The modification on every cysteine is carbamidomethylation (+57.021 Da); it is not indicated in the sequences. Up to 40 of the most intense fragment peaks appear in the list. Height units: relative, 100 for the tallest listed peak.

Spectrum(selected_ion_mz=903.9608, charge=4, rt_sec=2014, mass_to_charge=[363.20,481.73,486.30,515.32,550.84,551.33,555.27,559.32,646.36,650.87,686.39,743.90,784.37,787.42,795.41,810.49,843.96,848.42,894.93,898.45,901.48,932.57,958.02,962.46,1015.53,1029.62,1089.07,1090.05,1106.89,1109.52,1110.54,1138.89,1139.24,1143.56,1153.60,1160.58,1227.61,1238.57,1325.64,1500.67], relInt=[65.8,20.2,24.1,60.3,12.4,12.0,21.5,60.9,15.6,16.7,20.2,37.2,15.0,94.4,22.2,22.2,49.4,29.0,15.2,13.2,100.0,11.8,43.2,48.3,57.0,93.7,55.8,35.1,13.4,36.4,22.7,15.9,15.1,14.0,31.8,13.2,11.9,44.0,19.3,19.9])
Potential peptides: {"VVPPPAPVSSDGGFEFDLDLSDAEAAPPPRAPVAPK": "90%"}
Formula: C164H250N40O52
Monoisotopic mass: 3611.8148 Da
Precursor mass error: -0.2 ppm
Bond coverage: 15 of 35
Protein's organism: Myxococcus xanthus
Observed mass: 3611.814 Da
Order taken from the database: P3-G13, E24-A25, P28-K36
Peak labels:
901.48  y18++
787.42  y16++
1029.62  y10
363.20  int(PPPA)
559.32  int(PPPAPV)
515.32  y10++
1015.53  y20++
1089.07  y21++
843.96  y17++
958.02  y19++
743.90  y15++
1153.60  y22++
686.39  y14++
650.87  y13++
1138.89  y34+++
1160.58  b13
550.84  y11++
932.57  y9

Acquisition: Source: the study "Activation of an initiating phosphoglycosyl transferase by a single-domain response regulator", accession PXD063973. The sample material stems from Myxococcus xanthus DK 1622. Experimental condition: strain: DK1622 background; material: cells. Protease for the digest: trypsin. The instrument in this experiment was Orbitrap Exploris 480; ions were fragmented by HCD.